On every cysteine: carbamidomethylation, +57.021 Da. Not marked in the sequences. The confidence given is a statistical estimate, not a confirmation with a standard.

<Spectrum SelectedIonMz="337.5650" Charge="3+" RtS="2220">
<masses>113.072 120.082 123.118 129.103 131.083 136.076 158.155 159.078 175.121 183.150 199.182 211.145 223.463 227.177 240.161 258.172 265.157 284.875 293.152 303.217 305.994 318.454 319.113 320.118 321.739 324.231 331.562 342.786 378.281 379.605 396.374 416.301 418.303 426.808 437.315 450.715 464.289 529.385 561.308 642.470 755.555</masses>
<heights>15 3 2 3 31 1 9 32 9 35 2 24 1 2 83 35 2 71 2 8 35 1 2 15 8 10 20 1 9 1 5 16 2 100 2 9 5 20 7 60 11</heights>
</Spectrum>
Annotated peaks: 175.121 y1, 303.217 y2, 416.301 y3, 529.385 y4, 642.470 y5, 321.739 y5++, 755.555 y6, 378.281 y6++, 426.808 y7++, 284.875 y7+++, 159.078 b2, 464.289 b5-H2O, 131.083 a2, 331.562 parent-H2O+++, 183.150 internal-PI-CO, 199.182 internal-IL-CO, 211.145 internal-PI, 227.177 internal-IL, 324.231 internal-PIL, 437.315 internal-PILI
Peptide call: GTPILILKR
Confidence in the match: 99%
Other candidates: none in contention
Protein's organism: Homo sapiens
Neutral mass: 1009.673 Da

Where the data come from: The biological material was derived from Homo sapiens. The digestion used trypsin. The spectra were recorded with HCD fragmentation.